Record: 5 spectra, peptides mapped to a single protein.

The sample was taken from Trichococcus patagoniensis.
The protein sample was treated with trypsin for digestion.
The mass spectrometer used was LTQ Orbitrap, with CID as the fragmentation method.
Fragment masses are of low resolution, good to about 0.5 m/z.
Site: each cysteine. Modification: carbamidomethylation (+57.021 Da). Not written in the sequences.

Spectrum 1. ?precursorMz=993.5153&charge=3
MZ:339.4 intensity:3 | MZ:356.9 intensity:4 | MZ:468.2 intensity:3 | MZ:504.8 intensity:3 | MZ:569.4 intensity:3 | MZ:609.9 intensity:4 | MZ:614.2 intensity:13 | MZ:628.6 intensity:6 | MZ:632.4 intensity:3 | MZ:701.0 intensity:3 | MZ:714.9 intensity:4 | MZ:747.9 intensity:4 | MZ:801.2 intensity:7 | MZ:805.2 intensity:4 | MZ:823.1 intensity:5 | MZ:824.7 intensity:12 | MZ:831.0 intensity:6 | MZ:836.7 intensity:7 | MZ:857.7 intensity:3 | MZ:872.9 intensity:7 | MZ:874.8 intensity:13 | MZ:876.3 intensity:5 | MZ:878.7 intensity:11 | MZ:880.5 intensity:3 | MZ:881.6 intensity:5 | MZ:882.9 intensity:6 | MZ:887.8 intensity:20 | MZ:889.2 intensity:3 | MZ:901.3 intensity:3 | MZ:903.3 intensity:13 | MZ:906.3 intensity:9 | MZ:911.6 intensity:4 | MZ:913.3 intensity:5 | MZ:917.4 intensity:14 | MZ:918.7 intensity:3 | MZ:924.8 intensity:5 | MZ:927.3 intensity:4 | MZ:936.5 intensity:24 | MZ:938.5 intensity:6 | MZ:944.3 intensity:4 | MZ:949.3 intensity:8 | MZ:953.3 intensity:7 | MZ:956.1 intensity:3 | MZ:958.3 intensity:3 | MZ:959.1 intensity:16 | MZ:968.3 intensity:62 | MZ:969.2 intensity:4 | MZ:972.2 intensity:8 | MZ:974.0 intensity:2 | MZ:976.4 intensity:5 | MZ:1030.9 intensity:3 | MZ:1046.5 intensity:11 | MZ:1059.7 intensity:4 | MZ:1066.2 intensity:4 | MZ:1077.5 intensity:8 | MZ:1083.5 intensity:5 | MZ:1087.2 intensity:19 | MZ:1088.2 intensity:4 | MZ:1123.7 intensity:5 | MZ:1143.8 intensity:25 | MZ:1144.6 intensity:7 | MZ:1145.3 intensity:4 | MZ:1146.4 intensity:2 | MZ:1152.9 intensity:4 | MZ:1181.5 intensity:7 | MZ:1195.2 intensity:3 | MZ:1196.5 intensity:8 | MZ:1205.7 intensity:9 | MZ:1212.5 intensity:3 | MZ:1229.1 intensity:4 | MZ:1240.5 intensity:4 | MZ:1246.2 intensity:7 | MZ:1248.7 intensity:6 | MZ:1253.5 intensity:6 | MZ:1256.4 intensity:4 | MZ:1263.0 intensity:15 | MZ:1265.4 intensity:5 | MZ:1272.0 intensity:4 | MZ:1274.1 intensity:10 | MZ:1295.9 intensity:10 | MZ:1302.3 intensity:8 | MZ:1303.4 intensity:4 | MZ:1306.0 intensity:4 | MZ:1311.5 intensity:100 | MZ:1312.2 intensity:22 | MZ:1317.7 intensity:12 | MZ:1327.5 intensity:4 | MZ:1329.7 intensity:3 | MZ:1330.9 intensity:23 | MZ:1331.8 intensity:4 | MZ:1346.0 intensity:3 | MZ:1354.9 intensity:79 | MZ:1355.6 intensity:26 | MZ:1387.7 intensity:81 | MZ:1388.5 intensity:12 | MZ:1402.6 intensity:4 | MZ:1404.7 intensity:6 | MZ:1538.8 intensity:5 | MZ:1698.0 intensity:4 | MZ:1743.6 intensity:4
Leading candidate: GLVSPDMLTNDIQMKKAMSIITDSAIEG (confidence 0.90)
Peak annotations: {"b6": 569.4, "y24^3": 874.8, "b25^3": 887.8, "y20^2": 1083.5, "b11 or b21^2": 1143.8, "y22-H2O^2": 1196.5, "y22^2": 1205.7, "y23^2": 1263.0, "b24^2": 1295.9, "y24^2": 1311.5, "y13-H2O": 1317.7, "y25^2": 1354.9, "b26^2": 1387.7, "y26^2": 1404.7}

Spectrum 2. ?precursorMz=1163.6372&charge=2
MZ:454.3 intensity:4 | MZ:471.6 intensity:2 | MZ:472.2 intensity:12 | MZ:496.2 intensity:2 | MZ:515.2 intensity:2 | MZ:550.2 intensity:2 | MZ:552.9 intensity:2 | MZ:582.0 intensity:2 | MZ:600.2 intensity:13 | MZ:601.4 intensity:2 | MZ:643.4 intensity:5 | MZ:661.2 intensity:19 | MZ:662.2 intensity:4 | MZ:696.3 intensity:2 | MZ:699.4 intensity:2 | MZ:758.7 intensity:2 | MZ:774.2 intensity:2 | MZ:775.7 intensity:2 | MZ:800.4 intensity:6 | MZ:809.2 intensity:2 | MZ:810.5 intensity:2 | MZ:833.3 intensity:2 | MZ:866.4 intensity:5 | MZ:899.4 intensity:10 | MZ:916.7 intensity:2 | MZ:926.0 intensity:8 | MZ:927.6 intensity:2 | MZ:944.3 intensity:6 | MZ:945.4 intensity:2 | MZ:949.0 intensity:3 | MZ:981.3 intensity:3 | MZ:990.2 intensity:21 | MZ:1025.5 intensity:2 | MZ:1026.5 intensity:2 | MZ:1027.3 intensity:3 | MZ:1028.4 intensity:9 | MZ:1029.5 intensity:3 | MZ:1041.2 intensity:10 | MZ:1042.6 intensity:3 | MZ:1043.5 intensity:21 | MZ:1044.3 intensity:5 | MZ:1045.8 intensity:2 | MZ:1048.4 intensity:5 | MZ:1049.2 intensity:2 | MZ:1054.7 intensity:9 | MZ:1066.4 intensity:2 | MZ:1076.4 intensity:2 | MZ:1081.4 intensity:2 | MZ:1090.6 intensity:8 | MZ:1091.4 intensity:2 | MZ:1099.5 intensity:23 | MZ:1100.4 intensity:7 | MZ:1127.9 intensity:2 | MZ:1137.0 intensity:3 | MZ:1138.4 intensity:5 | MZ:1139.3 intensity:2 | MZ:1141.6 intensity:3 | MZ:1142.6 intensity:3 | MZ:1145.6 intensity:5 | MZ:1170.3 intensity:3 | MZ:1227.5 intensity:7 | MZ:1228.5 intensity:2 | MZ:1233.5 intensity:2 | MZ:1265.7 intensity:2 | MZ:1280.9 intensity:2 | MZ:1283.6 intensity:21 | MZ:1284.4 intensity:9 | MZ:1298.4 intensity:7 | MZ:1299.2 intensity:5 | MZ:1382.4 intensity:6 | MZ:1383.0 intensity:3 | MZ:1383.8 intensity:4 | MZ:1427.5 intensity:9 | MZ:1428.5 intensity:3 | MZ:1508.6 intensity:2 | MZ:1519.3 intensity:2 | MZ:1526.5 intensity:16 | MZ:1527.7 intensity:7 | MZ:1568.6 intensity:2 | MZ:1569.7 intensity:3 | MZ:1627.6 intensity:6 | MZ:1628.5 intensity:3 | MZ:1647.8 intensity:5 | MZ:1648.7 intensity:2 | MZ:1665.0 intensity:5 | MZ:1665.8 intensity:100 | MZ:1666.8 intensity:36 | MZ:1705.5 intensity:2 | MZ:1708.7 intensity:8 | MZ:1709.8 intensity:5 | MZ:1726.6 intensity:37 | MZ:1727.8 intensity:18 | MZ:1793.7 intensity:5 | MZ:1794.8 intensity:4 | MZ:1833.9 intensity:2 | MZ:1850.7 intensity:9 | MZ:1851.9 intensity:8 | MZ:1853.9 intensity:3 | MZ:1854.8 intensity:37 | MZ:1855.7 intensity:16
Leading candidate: SMEKGQPWVIAAEVTVKPEVK (confidence 0.99)
Peak annotations: {"y4-H2O": 454.3, "y4": 472.2, "b5-H2O": 515.2, "y5": 600.2, "y5 isotope": 601.4, "b6": 661.2, "b6 isotope": 662.2, "y6": 699.4, "y7": 800.4, "y8": 899.4, "y17^2": 926.0, "b8": 944.3, "b8 isotope": 945.4, "y18^2": 990.2, "b9-H2O": 1025.5, "y9": 1028.4, "y9 isotope": 1029.5, "b19^2": 1041.2, "b9": 1043.5, "b9 isotope": 1044.3, "y19^2": 1054.7, "b20^2": 1090.6, "y10": 1099.5, "y10 isotope": 1100.4, "b10-H2O": 1138.4, "b11": 1227.5, "b11 isotope": 1228.5, "y12": 1283.6, "y12 isotope": 1284.4, "b12": 1298.4, "b12 isotope": 1299.2, "b13": 1427.5, "b13 isotope": 1428.5, "b14-H2O": 1508.6, "b14": 1526.5, "b14 isotope": 1527.7, "b15": 1627.6, "b15 isotope": 1628.5, "y15-H2O": 1647.8, "y15": 1665.8, "y15 isotope": 1666.8, "b16-H2O": 1708.7, "b16": 1726.6, "y17-NH3": 1833.9, "y17": 1850.7, "y17 isotope": 1851.9, "b17": 1854.8, "b17 isotope": 1855.7}

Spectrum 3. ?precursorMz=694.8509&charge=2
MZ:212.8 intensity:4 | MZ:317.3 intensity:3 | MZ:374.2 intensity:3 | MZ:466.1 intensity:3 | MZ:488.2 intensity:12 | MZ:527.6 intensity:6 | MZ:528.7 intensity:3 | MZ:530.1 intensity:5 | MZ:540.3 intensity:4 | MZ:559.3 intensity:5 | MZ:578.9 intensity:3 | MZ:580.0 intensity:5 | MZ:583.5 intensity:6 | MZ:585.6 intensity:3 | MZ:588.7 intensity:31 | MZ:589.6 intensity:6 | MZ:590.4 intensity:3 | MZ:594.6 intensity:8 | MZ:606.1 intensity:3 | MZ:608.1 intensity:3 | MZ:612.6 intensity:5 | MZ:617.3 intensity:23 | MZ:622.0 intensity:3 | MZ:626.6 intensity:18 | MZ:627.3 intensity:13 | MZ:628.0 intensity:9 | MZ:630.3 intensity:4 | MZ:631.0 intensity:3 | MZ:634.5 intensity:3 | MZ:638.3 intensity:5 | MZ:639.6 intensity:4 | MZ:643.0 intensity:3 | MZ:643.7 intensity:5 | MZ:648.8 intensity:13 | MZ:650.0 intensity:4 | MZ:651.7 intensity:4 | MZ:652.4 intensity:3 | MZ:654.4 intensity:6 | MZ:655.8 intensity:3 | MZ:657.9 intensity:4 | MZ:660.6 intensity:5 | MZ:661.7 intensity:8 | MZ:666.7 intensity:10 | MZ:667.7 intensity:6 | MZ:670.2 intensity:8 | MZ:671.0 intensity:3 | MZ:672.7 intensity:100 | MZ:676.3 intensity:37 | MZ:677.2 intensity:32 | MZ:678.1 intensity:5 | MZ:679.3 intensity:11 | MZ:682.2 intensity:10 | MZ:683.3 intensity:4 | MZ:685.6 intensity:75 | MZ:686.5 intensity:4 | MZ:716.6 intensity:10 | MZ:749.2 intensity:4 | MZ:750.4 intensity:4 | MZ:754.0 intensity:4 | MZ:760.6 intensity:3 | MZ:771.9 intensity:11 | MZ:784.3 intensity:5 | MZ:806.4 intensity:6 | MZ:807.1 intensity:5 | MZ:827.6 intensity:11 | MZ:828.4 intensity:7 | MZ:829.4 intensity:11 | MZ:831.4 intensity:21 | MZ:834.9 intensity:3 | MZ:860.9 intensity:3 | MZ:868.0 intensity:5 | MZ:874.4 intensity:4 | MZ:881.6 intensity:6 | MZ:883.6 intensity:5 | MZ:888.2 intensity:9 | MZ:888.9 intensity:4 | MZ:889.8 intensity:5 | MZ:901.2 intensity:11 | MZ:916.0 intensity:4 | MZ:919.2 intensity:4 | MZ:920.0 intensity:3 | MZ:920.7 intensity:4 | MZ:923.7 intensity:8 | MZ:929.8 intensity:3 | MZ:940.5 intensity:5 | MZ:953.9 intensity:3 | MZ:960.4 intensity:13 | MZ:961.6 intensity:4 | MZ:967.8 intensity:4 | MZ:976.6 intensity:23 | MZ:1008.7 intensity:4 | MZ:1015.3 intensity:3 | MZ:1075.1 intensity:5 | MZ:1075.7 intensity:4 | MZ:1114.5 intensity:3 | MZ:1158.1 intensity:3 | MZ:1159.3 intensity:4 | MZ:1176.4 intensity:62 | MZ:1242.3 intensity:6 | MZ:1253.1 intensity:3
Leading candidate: IVTDEDVENNLK (confidence 0.99)
Peak annotations: {"y3": 374.2, "y4": 488.2, "a5": 530.1, "b5-H2O": 540.3, "y10^2": 588.7, "y5": 617.3, "parent-H2O^2": 685.6, "y7": 831.4, "b8": 901.2, "y8": 960.4, "b9": 1015.3, "y10": 1176.4}

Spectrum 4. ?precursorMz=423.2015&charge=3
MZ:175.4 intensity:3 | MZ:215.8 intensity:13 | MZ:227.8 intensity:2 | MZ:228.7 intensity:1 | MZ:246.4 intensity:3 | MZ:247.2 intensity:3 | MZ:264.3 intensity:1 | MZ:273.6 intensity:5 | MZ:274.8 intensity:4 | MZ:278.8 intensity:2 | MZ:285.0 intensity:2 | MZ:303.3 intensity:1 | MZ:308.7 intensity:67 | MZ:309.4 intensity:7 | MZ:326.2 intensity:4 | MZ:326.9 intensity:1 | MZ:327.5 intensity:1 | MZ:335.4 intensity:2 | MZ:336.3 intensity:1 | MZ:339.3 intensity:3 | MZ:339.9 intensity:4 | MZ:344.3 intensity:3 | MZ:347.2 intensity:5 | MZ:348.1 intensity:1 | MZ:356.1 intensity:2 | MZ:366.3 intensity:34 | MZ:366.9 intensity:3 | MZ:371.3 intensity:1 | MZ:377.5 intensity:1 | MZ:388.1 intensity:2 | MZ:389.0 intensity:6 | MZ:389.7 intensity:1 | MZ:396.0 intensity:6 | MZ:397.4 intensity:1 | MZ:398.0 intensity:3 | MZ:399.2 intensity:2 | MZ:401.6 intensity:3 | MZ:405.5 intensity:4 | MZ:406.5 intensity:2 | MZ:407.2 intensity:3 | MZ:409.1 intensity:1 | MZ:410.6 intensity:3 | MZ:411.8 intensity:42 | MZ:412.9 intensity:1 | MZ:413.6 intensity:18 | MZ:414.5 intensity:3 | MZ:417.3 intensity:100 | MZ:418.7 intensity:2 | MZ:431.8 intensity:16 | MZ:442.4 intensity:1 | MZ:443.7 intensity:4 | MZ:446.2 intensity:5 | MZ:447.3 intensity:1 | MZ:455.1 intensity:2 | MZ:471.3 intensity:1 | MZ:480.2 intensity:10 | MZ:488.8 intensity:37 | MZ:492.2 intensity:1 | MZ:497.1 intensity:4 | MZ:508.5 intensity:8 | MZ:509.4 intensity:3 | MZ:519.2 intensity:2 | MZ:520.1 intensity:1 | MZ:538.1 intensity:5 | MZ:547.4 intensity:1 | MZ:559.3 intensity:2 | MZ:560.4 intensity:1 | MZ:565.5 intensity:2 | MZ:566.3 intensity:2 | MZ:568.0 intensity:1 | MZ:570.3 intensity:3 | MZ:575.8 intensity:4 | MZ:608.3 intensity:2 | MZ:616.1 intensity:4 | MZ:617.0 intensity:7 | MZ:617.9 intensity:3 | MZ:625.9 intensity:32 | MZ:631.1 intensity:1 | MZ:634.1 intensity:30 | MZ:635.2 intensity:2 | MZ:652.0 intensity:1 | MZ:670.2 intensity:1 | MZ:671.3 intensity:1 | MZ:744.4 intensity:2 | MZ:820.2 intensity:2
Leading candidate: QYNMDADRVR (confidence 0.99)
Peak annotations: {"y3^2": 215.8, "y5^2": 308.7, "y6^2": 366.3, "parent-H2O^3": 417.3, "y7^2": 431.8, "y8-H2O^2 or y8-NH3^2": 480.2, "y8^2": 488.8, "b4-H2O": 519.2, "y9^2": 570.3, "b5-H2O": 634.1}

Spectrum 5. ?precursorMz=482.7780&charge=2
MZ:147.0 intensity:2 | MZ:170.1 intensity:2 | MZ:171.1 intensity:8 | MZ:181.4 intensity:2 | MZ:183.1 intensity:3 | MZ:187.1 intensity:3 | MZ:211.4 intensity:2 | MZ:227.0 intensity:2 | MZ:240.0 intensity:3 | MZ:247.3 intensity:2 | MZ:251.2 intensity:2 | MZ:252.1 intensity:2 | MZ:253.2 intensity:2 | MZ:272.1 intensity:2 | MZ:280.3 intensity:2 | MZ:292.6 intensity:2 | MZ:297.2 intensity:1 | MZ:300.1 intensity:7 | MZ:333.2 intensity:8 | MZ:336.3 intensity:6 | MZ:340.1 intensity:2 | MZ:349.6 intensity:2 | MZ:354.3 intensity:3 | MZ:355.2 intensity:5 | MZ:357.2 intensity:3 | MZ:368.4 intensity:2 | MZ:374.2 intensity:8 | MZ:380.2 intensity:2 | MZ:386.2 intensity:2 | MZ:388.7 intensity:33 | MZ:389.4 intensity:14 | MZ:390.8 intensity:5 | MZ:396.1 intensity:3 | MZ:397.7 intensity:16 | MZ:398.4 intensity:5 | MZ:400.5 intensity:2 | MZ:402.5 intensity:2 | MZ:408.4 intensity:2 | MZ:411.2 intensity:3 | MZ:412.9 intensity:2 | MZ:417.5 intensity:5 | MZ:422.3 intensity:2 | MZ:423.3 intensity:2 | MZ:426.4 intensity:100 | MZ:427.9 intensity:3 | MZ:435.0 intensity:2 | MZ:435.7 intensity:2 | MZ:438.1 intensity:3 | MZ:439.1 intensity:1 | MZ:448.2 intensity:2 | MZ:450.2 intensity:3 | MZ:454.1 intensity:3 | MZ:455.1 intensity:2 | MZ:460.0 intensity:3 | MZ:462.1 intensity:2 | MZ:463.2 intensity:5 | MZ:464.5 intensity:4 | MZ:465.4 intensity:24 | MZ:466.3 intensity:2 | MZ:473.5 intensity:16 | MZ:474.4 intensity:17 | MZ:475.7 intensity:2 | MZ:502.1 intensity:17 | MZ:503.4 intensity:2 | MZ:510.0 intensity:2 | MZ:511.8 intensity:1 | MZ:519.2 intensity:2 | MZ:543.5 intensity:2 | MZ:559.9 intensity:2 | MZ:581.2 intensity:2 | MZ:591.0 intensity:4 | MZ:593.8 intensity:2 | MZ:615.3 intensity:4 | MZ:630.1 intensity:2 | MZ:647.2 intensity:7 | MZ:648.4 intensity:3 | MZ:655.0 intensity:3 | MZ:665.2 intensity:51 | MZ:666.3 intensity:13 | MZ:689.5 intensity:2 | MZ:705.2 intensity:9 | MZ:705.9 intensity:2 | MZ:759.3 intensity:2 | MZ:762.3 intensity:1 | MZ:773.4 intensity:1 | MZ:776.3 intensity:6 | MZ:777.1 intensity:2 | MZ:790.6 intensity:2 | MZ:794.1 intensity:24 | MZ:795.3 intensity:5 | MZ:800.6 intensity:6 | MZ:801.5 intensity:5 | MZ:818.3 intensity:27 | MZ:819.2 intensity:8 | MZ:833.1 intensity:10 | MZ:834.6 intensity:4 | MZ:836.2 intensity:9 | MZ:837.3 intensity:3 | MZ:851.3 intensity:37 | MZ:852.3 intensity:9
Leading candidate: LGEYKNLK (confidence 0.99)
Peak annotations: {"y1": 147.0, "b2": 171.1, "b3": 300.1, "y3": 374.2, "y6-H2O^2": 388.7, "y6^2": 397.7, "y7^2": 426.4, "parent-H2O^2": 473.5, "y4": 502.1, "b5": 591.0, "y5": 665.2, "y5 isotope": 666.3, "b6": 705.2, "y6-H2O": 776.3, "y6-H2O isotope": 777.1, "y6": 794.1, "b7": 818.3, "b7 isotope": 819.2, "y7": 851.3, "y7 isotope": 852.3}

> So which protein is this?
Trigger factor (tig, A0A2T5ILQ5).

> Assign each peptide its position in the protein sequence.
SMEKGQPWVIAAEVTVKPEVK (97-117), LGEYKNLK (118-125), IVTDEDVENNLK (132-143), QYNMDADRVR (389-398), GLVSPDMLTNDIQMKKAMSIITDSAIEG (399-426).

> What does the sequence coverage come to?
Covered residues: 79/426 (19%).